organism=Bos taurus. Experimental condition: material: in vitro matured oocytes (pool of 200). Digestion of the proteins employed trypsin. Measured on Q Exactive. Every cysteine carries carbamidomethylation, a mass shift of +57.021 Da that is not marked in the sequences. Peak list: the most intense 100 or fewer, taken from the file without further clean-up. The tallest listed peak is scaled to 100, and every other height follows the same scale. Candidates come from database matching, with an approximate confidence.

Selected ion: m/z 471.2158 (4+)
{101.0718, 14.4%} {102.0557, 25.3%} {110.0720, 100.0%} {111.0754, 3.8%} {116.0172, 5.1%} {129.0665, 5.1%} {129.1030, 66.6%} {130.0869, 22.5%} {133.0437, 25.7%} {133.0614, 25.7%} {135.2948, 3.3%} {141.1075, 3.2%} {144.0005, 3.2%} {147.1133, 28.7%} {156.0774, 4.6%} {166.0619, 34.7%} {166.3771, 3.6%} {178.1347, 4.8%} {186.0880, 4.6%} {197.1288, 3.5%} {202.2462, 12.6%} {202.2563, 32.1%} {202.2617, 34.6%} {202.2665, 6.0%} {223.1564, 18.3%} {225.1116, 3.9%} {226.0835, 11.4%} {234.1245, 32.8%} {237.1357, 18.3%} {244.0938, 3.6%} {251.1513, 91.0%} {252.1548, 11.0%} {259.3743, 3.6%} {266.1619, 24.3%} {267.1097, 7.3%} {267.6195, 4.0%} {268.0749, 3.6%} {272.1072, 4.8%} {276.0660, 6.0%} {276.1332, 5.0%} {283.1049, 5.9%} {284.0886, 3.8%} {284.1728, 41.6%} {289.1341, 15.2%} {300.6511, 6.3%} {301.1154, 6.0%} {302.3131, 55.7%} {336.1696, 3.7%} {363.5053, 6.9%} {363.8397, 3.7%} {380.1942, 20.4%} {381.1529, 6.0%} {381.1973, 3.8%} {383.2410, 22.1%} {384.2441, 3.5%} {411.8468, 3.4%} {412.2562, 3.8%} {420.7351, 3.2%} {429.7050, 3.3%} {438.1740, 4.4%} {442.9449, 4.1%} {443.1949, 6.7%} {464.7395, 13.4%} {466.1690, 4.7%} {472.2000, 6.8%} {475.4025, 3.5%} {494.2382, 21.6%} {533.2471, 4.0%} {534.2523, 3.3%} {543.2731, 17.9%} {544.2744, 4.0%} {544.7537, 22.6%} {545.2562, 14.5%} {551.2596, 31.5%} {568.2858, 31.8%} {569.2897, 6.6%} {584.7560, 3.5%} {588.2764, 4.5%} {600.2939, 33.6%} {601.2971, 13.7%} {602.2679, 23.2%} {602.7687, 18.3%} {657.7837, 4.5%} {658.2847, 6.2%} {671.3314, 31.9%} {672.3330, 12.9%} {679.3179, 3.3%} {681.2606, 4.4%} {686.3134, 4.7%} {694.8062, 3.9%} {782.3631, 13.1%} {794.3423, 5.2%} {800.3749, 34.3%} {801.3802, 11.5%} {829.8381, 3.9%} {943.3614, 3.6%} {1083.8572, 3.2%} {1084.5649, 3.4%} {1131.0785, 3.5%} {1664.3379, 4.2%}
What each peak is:
m/z 147.11: y1 +K
m/z 284.17: y2 +H
m/z 383.24: y3 +V
m/z 543.27: y4 +C
m/z 600.29: y5 +G
m/z 300.65: y5++
m/z 671.33: y6 +A
m/z 336.17: y6++
m/z 800.37: y7 +E
m/z 464.74: y8++ +K
m/z 544.75: y9++ +C
m/z 363.51: y9+++
m/z 602.27: y10++ +D
m/z 694.81: y12++ +GQ
m/z 442.94: y15++++ +HEN
m/z 251.15: b2 +LH
m/z 380.19: b3 +E
m/z 494.24: b4 +N
m/z 551.26: b5 +G
m/z 276.13: b5++
m/z 679.32: b6 +Q
m/z 794.34: b7 +D
m/z 129.10: y1-H2O
m/z 130.09: y1-NH3
m/z 266.16: y2-H2O
m/z 782.36: y7-H2O
m/z 657.78: y11-NH3++
m/z 533.25: b5-H2O
m/z 267.62: b5-NH3++
m/z 223.16: a2
m/z 129.07: AG internal
m/z 186.09: GQ internal
m/z 226.08: EN-H2O internal
m/z 237.14: VH internal
m/z 244.09: EN internal
m/z 267.11: HE internal
m/z 276.07: DC internal
m/z 283.10: ENG-H2O internal
m/z 289.13: CK internal
m/z 301.12: ENG internal
m/z 381.15: HEN internal
m/z 438.17: HENG internal
m/z 101.07: Q immonium
m/z 102.06: E immonium
m/z 110.07: H immonium
m/z 133.04: C(cam) immonium
m/z 111.08: H immonium M+1
m/z 252.15: b2 M+1
m/z 363.84: y9+++ M+1
m/z 381.20: b3 M+1
m/z 384.24: y3 M+1
m/z 443.19: y15++++ M+1
m/z 544.27: y4 M+1
m/z 545.26: y9++ M+1
m/z 601.30: y5 M+1
m/z 602.77: y10++ M+1
m/z 658.28: y11-NH3++ M+1
m/z 672.33: y6 M+1
m/z 801.38: y7 M+1
First choice: LHENGQDCKEAGCVHK - 99%
Mods: only the fixed ones; Chemical formula: C75H120N26O27S2; Bonds covered: 15 of 15; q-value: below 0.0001; Species: Bos taurus; Order taken from the database: none